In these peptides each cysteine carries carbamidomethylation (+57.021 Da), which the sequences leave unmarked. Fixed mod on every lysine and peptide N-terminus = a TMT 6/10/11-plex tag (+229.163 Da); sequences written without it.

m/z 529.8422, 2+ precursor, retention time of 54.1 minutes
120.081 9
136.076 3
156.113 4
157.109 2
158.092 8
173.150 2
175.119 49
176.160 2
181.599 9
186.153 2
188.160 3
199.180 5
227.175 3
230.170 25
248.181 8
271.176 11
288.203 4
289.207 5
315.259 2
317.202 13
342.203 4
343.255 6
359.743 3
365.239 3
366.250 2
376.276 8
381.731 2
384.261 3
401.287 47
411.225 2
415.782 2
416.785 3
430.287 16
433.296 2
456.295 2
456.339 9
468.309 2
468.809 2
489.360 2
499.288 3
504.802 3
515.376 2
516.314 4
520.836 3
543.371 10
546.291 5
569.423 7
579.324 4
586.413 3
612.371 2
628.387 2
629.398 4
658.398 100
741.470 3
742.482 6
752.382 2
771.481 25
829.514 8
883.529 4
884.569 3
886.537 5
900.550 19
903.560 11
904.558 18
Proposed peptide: SILDLLR [85%]; or SLLDLIR [10%]
Molecular formula: C45[13C]4H88N11[15N]O13; Monoisotopic mass: 1057.6698 Da; Measured neutral mass: 1057.670 Da; Order not shown by the fragments: none
Peak labels, taking the likeliest candidate: 658.398 is b4, 175.119 is y1, 401.287 is y3, 230.170 is intact tag, 771.481 is b5, 430.287 is b2, 317.202 is b1, 271.176 is y2-NH3, 543.371 is b3, 158.092 is y1-NH3, 742.482 is y6, 289.207 is a1, 199.180 is int IL-CO, 629.398 is y5, 342.203 is int ILD, 288.203 is y2, 516.314 is y4, 227.175 is int IL, 384.261 is y3-NH3, 520.836 is precursor-H2O++, 884.569 is b6, 499.288 is y4-NH3, 515.376 is a3, 157.109 is y1-H2O, 612.371 is y5-NH3

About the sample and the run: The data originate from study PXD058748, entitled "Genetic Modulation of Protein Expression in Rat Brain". Sample: Rattus norvegicus. Experimental condition: material: whole brain. Proteolysis was carried out with trypsin. MS/MS on Orbitrap Fusion, fragmentation by HCD.